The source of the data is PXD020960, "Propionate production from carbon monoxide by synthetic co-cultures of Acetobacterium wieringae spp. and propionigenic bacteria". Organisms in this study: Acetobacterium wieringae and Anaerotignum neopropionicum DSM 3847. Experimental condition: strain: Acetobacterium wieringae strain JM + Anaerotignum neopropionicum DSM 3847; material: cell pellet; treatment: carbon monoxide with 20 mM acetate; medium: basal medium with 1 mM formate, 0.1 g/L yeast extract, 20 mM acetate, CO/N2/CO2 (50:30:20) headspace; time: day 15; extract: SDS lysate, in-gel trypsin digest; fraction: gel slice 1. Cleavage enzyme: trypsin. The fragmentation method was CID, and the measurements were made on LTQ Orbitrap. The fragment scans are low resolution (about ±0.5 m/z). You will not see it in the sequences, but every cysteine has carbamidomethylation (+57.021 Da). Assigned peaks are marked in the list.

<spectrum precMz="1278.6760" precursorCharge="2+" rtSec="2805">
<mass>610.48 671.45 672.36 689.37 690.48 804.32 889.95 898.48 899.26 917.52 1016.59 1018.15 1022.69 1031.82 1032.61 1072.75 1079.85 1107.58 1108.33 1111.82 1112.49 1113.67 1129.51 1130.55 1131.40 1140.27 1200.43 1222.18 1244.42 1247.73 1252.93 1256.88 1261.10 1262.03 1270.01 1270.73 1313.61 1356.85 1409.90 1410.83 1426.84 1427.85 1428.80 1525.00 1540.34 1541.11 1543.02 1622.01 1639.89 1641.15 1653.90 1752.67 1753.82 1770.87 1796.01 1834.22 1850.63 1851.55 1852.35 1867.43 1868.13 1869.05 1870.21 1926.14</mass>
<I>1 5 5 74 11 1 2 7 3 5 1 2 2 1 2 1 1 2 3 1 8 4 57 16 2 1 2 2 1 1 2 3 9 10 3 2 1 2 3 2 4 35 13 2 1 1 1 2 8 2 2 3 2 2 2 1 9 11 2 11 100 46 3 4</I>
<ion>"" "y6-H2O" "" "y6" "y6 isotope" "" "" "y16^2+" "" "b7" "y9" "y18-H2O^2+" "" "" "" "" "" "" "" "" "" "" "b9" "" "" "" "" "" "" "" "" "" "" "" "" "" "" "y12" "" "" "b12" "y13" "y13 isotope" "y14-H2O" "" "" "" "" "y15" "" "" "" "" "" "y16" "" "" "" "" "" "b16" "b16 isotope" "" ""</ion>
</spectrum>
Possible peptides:
1. NYLIQERPDAILNIVDGTNLER, almost certain, 99%
Chemical formula: C111H182N32O37; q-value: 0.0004; Species: Anaerotignum neopropionicum; Neutral mass: 2555.337 Da